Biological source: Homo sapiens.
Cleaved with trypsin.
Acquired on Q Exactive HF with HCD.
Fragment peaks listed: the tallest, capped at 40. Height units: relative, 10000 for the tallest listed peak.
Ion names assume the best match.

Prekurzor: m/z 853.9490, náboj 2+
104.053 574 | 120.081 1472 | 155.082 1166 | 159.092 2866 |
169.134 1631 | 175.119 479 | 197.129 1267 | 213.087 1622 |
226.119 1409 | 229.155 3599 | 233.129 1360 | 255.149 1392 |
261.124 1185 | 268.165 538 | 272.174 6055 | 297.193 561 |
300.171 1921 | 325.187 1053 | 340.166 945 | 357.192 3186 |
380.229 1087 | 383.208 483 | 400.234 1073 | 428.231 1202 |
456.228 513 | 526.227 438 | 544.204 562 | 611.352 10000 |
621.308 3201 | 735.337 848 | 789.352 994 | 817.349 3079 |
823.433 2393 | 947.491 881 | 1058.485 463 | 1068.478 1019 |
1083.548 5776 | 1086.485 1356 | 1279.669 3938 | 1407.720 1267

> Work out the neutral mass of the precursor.
Computed: 1705.883 Da. Method: (m/z − 1.00728) × 2.

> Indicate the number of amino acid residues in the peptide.
The peptide is 15 residues long.

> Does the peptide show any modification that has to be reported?
No modifications to list.

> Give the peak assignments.
175.119 y1 +R
272.174 y2 +P
611.352 y5 +PLE
823.433 y7 +PD
1083.548 y9 +PY
1279.669 y11 +PV
1407.720 y13 +GA
300.171 b2 +WL
357.192 b3 +G
428.231 b4 +A
255.149 y2-NH3
383.208 y3-H2O
400.234 a4
169.134 internal PV-CO
197.129 internal PV
213.087 internal PD
226.119 internal GAP
233.129 internal PY-CO
261.124 internal PY
268.165 internal APV
325.187 internal GAPV
159.092 Imm-W

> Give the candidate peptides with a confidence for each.
WLGAPVPYPDPLEPR
Confidence in the match: 99%

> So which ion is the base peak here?
That's y5 at m/z 611.352, in other words the last 5 residues (PLEPR), charge 1+.

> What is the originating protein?
Osteocalcin (BGLAP, P02818), residues 56 to 70.

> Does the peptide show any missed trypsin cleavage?
No.

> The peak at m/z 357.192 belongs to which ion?
mz=357.192; ion=b3; description=the first 3 residues (WLG), charge 1+